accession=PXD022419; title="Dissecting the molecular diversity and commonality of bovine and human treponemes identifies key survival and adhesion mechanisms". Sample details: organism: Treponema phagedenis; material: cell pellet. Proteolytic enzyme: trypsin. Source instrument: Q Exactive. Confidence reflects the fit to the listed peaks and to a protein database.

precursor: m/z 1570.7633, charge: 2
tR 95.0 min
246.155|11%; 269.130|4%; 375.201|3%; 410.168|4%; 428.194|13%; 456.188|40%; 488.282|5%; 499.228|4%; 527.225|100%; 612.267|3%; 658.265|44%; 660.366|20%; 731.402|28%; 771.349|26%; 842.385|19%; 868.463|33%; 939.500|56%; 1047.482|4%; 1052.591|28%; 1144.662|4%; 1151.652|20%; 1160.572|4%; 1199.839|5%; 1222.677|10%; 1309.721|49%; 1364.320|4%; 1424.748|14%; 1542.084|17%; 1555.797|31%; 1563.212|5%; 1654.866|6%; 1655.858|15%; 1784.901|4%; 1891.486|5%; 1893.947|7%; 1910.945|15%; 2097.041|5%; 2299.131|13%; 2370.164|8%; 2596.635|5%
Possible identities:
1. (pyro)-QTGWAMLASNSVQEVMDSAVIAHAATLEAR 0.99
Elemental formula: C134H214N38O45S2 | Calculated mass: 3139.5067 Da | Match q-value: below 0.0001 | Residues the ladder does not order: Q1-W4, S9-E14, S18-A19, A25-T26, A29-R30
Assignments: 246.155 (y2), 375.201 (y3), 428.194 (a4), 456.188 (b4), 488.282 (y4), 499.228 (a5), 527.225 (b5), 658.265 (b6), 660.366 (y6), 731.402 (y7), 771.349 (b7), 842.385 (b8), 868.463 (y8), 939.500 (y9), 1052.591 (y10), 1151.652 (y11), 1309.721 (y13), 1424.748 (y14), 1555.797 (y15), 1654.866 (y16), 1893.947 (y18-H2O), 2299.131 (y22), 2370.164 (y23)